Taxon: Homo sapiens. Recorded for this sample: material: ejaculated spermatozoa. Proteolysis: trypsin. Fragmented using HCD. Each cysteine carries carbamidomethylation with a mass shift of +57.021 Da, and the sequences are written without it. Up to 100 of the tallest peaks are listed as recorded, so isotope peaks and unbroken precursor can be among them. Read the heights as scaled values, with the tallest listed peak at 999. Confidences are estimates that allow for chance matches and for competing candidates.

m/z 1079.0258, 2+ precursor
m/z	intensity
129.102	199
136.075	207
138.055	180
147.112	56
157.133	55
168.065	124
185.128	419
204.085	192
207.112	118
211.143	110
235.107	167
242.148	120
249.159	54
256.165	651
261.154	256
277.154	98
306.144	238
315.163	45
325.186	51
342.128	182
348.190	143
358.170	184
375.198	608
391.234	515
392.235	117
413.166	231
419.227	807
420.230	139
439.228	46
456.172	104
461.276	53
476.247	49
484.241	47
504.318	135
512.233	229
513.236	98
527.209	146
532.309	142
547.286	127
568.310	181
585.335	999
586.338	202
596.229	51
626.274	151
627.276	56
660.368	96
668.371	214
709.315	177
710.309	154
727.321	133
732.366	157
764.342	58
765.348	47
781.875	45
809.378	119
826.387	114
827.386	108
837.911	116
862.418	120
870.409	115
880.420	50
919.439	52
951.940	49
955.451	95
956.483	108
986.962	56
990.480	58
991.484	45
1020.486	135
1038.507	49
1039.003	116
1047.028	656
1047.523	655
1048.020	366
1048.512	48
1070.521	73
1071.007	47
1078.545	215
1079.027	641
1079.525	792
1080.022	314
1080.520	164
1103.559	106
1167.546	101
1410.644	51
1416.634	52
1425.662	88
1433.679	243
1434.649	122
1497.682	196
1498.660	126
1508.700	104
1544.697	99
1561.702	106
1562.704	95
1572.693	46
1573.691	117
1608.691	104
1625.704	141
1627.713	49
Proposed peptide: IAAYLQSDQFCKM[Oxidation]PINNK
Reliability: confident
Error: -1.1 ppm
Intensity explained: 64%
Bond coverage: 14 of 17
Protein match: Glutathione S-transferase Mu 3 (GSTM3, P21266)
Residues: 198-215
Species: Homo sapiens
Residues the ladder does not order: I1-A2, C11-K12, P14-I15
Peaks accounted for:
- 147.112: y1 +K
- 261.154: y2 +N
- 375.198: y3 +N
- 585.335: y5 +PI
- 732.366: y6 +M[Oxidation]
- 1020.486: y8 +CK
- 1167.546: y9 +F
- 1410.644: y11 +DQ
- 1497.682: y12 +S
- 1625.704: y13 +Q
- 986.962: y16^2+ +AYL
- 185.128: b2 +IA
- 256.165: b3 +A
- 419.227: b4 +Y
- 532.309: b5 +L
- 660.368: b6 +Q
- 862.418: b8 +SD
- 990.480: b9 +Q
- 1425.662: b12 +FCK
- 1572.693: b13 +M[Oxidation]
- 129.102: y1-H2O
- 358.170: y3-NH3
- 568.310: y5-NH3
- 668.371: y6-CH4SO
- 1103.559: y9-CH4SO
- 1433.679: y12-CH4SO
- 1608.691: y13-NH3
- 1508.700: b13-CH4SO
- 826.387: b14-H2O^2+
- 157.133: a2
- 391.234: a4
- 504.318: a5
- 1070.521: p-NH3^2+
- 1079.027: p^2+
- 207.112: internal AY-CO
- 211.143: internal PI
- 235.107: internal AY
- 242.148: internal LQ
- 249.159: internal YL-CO
- 277.154: internal YL
- 306.144: internal AAY
- 325.186: internal PIN
- 348.190: internal AYL
- 439.228: internal PINN
- 476.247: internal AYLQ
- 136.075: immonium Y
- 392.235: a4 iso1
- 420.230: b4 iso1
- 586.338: y5 iso1
- 991.484: b9 iso1
- 1079.525: p^2+ iso1
- 1080.022: p^2+ iso2
- 1080.520: p^2+ iso3